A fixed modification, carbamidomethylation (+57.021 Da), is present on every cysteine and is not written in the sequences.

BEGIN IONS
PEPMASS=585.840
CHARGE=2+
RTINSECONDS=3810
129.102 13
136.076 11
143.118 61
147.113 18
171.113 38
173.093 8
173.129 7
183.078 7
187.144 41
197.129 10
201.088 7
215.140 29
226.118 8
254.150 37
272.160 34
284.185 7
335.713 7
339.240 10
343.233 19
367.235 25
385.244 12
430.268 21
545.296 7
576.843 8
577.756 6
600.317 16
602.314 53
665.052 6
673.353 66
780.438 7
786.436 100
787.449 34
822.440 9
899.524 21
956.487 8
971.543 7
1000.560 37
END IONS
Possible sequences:
#1 AVTILAGDSPVK | 99%
Calculated monoisotopic mass: 1169.6656 Da | Intensity explained: 79% | Bond coverage: 9 of 11 | From protein: Superoxide dismutase [Cu-Zn] (RvY_03754-1, A0A1D1UP68) | Protein positions: 5-16 | Observed mass: 1169.665 Da | Order taken from the database: A1-V2, P10-V11
Annotated peaks:
m/z 147.113: y1
m/z 343.233: y3
m/z 430.268: y4
m/z 545.296: y5
m/z 602.314: y6
m/z 673.353: y7
m/z 786.436: y8
m/z 899.524: y9
m/z 1000.560: y10
m/z 171.113: b2
m/z 272.160: b3
m/z 385.244: b4
m/z 129.102: y1-H2O
m/z 254.150: b3-H2O
m/z 367.235: b4-H2O
m/z 143.118: a2
m/z 187.144: internal-TI-CO
m/z 197.129: internal-PV
m/z 215.140: internal-TI

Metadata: The study covers Ramazzottius varieornatus and Hypsibius exemplaris. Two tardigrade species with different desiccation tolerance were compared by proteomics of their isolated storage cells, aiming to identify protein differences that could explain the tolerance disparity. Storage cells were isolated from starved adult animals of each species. Sample details: material: storage cells; treatment: starved 48 h. Protease used: trypsin. Fragmentation by HCD; spectra measured on Orbitrap Exploris 480.